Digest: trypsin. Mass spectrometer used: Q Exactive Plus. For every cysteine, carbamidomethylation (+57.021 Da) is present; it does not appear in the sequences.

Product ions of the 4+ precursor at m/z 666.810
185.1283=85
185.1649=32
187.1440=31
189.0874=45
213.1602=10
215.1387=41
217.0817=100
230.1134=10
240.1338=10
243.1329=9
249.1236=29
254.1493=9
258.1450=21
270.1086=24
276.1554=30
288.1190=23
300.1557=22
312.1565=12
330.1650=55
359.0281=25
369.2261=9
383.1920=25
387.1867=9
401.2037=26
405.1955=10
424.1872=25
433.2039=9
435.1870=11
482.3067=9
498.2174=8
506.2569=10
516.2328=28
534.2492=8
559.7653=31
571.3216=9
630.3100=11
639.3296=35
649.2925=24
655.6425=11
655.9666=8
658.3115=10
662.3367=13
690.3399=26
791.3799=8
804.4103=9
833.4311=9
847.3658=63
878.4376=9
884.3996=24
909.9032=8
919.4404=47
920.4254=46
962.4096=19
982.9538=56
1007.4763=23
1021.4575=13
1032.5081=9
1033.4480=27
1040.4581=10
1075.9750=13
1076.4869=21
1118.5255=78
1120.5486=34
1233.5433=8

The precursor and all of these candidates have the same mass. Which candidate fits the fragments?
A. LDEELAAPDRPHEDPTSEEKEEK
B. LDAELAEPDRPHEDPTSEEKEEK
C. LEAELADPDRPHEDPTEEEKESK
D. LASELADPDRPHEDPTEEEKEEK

The peptide is LASELADPDRPHEDPTEEEKEEK (D).

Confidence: very strong, 99%
Fragment assignments: b_2 (185.1283); y_9 (1118.5255); y_16++ (982.9538); internal SEL (330.1650); y_7 (920.4254); y_9++ (559.7653); y_2 (276.1554); b_14+++ (516.2328); b_4 (401.2037); b_4-H2O (383.1920); internal ASE-H2O (270.1086); internal ASE (288.1190); internal LAD (300.1557); y_2-H2O (258.1450); y_8 (1021.4575); y_5 (662.3367); y_18++ (1075.9750); internal SEL-H2O (312.1565); y_16+++ (655.6425); y_3 (405.1955); y_17++ (1040.4581); b_3-H2O (254.1493); y_3-H2O (387.1867); y_10 (1233.5433); y_6 (791.3799)